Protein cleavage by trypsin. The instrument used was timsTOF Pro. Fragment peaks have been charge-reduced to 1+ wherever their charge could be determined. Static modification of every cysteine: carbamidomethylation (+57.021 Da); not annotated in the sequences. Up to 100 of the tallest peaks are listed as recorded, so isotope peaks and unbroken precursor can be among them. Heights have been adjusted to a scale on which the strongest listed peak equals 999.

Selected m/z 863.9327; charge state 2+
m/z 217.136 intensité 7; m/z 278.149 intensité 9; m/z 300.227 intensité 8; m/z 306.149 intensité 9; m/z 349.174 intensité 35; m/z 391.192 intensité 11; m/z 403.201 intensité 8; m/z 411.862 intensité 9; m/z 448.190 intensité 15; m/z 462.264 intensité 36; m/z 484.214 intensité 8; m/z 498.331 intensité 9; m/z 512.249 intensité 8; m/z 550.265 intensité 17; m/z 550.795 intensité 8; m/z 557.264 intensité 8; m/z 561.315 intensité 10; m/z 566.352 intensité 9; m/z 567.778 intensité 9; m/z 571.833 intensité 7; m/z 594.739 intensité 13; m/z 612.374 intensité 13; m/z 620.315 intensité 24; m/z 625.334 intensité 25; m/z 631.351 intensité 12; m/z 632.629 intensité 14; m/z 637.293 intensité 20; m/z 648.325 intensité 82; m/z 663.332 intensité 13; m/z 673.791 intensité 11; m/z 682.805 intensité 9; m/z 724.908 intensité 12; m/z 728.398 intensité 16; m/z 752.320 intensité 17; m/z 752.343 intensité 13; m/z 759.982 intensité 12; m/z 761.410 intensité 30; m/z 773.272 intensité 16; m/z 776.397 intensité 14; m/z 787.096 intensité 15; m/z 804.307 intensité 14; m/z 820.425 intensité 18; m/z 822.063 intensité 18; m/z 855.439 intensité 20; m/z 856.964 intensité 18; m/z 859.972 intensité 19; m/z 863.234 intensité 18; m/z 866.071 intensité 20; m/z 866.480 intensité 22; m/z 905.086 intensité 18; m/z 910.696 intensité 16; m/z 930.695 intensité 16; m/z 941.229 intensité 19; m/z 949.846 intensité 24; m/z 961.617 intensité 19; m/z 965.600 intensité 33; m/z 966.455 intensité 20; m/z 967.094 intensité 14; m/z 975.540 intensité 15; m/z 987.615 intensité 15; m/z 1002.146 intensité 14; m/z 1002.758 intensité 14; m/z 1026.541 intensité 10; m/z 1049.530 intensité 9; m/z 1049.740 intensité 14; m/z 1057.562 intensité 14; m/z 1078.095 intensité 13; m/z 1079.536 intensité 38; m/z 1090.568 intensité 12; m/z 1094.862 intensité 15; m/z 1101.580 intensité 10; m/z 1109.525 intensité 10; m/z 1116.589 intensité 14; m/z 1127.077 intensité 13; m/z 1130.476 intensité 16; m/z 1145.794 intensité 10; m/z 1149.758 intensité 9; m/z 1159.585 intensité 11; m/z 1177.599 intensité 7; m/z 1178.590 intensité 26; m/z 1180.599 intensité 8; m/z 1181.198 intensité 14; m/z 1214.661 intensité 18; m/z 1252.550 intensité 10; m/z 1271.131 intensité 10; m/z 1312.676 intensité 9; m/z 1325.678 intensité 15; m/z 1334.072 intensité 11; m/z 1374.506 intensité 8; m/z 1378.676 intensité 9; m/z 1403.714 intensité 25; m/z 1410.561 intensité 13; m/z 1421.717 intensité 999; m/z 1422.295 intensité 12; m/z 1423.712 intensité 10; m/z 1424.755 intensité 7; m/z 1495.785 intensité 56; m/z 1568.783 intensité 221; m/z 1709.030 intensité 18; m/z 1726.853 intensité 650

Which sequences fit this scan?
{"SAFPFSDK[hydroxyisobutyryl]LGELSDK": "high"}

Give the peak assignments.
278.149 is a3, 306.149 is b3, 349.174 is y3, 403.201 is b4, 462.264 is y4, 550.265 is b5, 637.293 is b6, 648.325 is y6, 752.320 is b7, 761.410 is y7, 776.397 is y13-NH3++, 820.425 is y14++, 966.455 is b8, 975.540 is y8, 1079.536 is b9, 1090.568 is y9, 1159.585 is y10-H2O, 1177.599 is y10, 1378.676 is b12, 1403.714 is y12-H2O, 1421.717 is y12, 1568.783 is y13, 1726.853 is prec